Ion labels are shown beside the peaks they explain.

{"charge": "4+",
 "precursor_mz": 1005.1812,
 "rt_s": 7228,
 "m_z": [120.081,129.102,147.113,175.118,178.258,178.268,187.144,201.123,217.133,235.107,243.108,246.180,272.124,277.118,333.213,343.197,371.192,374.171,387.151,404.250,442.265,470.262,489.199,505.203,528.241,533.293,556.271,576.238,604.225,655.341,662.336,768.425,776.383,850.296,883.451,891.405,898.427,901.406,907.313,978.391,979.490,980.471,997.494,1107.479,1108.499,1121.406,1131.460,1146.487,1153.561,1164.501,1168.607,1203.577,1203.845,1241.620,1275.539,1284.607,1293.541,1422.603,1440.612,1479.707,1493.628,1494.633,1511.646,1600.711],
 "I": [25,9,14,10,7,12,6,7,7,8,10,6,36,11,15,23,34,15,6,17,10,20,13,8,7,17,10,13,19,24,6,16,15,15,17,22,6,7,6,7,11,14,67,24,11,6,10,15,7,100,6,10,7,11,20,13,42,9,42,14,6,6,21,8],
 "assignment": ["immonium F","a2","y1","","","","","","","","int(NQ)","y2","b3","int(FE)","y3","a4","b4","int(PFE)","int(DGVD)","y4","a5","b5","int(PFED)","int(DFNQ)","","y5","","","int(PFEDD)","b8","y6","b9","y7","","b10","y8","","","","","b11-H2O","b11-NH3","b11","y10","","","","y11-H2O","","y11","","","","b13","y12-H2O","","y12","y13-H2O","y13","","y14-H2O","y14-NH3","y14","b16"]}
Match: VGDVVGGALDNPFEDDMDGVDFNQAFEGTDDNEEASVK
Chance of being right: 0.99
Modified residues: none; Theoretical neutral mass: 4016.7018 Da; Precursor error: -1.5 ppm; Intensity explained: 79%; Backbone bonds with an ion: 22 of 37; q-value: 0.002; Protein match: Condensin complex subunit 2 (BRN1, P38170); Position in protein: 581-618; Neutral mass: 4016.696 Da; Specificity: one end was not made by the enzyme; Residues whose order the peaks leave open: V1-D3, G6-A8, P12-F13, E14-D16, M17-Q24, T29-D30

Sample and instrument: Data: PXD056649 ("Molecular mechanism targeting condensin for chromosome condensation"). Source species: Saccharomyces cerevisiae. Crosslinking mass spectrometry of recombinant budding yeast proteins to map how the shugoshin Sgo1 binds the condensin subunit Ycg1. Full-length Sgo1 with the condensin holo-complex, and an Sgo1 fragment (350-590) with a Ycg1-Brn1 subcomplex, were crosslinked with BS3 or EDC and the crosslinked bands were digested and analysed. Recorded for this sample: material: recombinant full-length Sgo1 with condensin holo-complex; treatment: BS3 crosslinking; extract: gel band, GluC then trypsin digest. Proteins were proteolysed with trypsin. For these measurements the instrument was Orbitrap Fusion Lumos.